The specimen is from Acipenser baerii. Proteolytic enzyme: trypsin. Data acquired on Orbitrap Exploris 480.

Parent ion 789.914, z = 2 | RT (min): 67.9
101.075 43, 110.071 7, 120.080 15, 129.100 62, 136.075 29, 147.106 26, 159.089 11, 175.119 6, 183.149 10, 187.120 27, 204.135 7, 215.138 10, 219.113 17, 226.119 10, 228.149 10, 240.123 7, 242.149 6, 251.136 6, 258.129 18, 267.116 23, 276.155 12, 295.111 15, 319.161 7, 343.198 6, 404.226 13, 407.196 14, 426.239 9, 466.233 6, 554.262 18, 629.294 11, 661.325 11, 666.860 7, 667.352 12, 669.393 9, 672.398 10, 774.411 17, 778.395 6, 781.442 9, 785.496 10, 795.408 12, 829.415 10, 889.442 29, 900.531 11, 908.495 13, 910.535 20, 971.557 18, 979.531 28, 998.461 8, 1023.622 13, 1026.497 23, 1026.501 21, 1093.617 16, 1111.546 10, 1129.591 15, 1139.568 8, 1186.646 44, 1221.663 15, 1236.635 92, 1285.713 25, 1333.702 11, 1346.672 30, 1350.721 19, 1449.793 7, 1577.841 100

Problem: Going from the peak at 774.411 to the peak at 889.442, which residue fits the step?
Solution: Taking the difference yields 115.031, in agreement with aspartate (D), residue mass 115.027.

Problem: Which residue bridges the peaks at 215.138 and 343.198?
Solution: Measured gap 128.060 versus residue mass 128.059: a match to glutamine (Q).

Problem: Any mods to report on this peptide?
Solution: No modifications to list.

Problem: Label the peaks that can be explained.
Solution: 110.07 -> imm. H; 175.12 -> y1; 215.14 -> b2; 343.20 -> b3; 404.23 -> y4; 661.33 -> y7; 774.41 -> y8; 889.44 -> y9; 1026.50 -> y10; 1236.64 -> y12; 1346.67 -> y13-H2O

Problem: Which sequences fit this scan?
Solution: TLQPLHDLAADAASR
Certainty: 99%
Next best: none
Probable co-eluting peptide: KVQEIALQIFMEK, 2+, precursor 788.94. Ions: 276.16 -> y2; 407.20 -> y3; 554.26 -> y4; 667.35 -> y5; 669.39 -> b6; 795.41 -> y6; 908.50 -> y7; 910.54 -> b8; 979.53 -> y8; 1023.62 -> b9; 1221.66 -> y10